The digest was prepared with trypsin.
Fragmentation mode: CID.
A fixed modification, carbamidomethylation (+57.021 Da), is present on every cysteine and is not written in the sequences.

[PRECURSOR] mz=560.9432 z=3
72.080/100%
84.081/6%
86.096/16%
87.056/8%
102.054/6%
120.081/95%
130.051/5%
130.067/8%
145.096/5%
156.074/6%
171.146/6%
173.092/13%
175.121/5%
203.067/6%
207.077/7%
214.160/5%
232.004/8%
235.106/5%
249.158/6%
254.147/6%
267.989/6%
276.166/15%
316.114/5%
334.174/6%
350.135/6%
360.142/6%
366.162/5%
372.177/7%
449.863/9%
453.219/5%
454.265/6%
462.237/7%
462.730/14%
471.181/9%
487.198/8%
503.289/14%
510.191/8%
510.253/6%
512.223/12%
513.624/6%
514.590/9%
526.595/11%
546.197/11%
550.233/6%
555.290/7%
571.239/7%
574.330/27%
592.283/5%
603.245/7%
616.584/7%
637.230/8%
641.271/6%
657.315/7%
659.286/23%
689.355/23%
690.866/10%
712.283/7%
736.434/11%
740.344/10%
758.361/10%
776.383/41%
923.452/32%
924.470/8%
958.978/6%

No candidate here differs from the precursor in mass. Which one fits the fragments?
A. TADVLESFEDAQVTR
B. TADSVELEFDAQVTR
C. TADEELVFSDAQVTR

C
b and y ions matched to peaks: 6 for A, 6 for B and 12 for C.

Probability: 99%
What each peak is: immonium V (72.080), immonium L/I (86.096), immonium E (102.054), immonium F (120.081), a2 (145.096), b2 (173.092), y1 (175.121), int(SD) (203.067), int(FS) (235.106), y2 (276.166), int(ADE) (316.114), int(VFS) (334.174), int(FSD) (350.135), int(EEL) (372.177), y8-H2O(2+) (453.219), y8(2+) (462.237), int(DEEL) (487.198), y4 (503.289), b5 (546.197), y5 (574.330), b6-H2O (641.271), b6 (659.286), y6 (689.355), b7-H2O (740.344), b7 (758.361), y7 (776.383), y8 (923.452)